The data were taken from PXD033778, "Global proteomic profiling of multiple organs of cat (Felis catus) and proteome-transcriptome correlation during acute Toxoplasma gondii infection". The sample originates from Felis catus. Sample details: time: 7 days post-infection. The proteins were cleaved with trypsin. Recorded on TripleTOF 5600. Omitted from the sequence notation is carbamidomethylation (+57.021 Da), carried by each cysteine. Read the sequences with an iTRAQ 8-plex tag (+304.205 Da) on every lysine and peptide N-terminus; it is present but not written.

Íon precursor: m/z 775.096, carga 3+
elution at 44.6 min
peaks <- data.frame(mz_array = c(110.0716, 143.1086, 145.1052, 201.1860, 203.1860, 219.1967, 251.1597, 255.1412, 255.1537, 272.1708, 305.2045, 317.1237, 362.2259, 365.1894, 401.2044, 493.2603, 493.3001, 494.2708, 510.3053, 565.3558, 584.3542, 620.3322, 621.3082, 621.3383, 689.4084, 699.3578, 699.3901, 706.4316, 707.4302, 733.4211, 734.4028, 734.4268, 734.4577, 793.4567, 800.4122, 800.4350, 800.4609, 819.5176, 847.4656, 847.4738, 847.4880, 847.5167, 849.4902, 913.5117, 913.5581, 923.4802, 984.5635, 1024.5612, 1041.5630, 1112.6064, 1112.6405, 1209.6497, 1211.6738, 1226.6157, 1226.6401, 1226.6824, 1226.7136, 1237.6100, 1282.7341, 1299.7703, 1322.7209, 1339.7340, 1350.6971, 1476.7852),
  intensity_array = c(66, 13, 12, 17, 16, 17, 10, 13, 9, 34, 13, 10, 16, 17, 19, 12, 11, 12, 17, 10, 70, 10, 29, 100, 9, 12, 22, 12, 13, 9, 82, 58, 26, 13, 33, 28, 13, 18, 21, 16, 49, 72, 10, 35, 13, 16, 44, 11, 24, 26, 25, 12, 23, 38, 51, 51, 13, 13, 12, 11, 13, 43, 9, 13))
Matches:
* GMQLLHINAQLTDALQPR [99%]
Modified residues: only the fixed ones | Explained intensity: 48% | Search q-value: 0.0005 | Precursor neutral mass: 2322.266 Da | Stretches of unproven order: G1-Q3, A14-Q16, P17-R18
Labelled peaks:
- 110.07: H immonium
- 255.14: y2-NH3
- 272.17: y2
- 401.20: int(LTDA)
- 584.35: y5
- 621.34: b3
- 699.39: y6
- 734.43: b4
- 800.44: y7
- 847.49: b5
- 913.51: y8
- 984.56: b6
- 1024.56: y9-NH3
- 1041.56: y9
- 1112.61: y10
- 1211.67: b8
- 1226.64: y11
- 1282.73: b9
- 1322.72: y12-NH3
- 1339.73: y12
- 1476.79: y13